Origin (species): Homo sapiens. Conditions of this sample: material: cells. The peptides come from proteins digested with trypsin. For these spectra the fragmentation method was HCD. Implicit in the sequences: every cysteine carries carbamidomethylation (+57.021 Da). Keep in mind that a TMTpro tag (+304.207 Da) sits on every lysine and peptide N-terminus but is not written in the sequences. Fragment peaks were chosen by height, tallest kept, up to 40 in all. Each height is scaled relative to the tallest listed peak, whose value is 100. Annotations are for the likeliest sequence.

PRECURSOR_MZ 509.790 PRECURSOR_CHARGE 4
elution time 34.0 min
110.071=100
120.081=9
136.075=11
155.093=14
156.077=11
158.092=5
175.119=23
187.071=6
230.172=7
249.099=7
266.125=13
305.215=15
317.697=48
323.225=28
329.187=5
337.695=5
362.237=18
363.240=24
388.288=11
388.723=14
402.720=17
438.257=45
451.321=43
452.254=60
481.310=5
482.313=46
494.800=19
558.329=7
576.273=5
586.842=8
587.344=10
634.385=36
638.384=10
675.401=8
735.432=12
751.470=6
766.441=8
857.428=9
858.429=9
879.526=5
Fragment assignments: 110.071 -> H immonium; 452.254 -> b5 2+; 317.697 -> y4 2+; 451.321 -> y1; 634.385 -> y4; 402.720 -> b4 2+; 305.215 -> intact tag; 735.432 -> y5; 587.344 -> b8 2+ isotope; 120.081 -> F immonium; 586.842 -> b8 2+; 558.329 -> b7 2+; 187.071 -> internal GE; 329.187 -> b3 2+
Possible sequences: {"HQSFVLVGETGS(-h2o)GK": 0.85, "something unlisted": 0.15}
Mods: dehydration on S12; Chemical formula: C79[13C]14H148N20[15N]4O26; Theoretical neutral mass: 2035.1348 Da; From protein: ATP-dependent RNA helicase DHX15 (DHX15, O43143); Species: Homo sapiens; Measured neutral mass: 2035.131 Da; Residues whose order the peaks leave open: H1-S3, L6-V7, G11-G13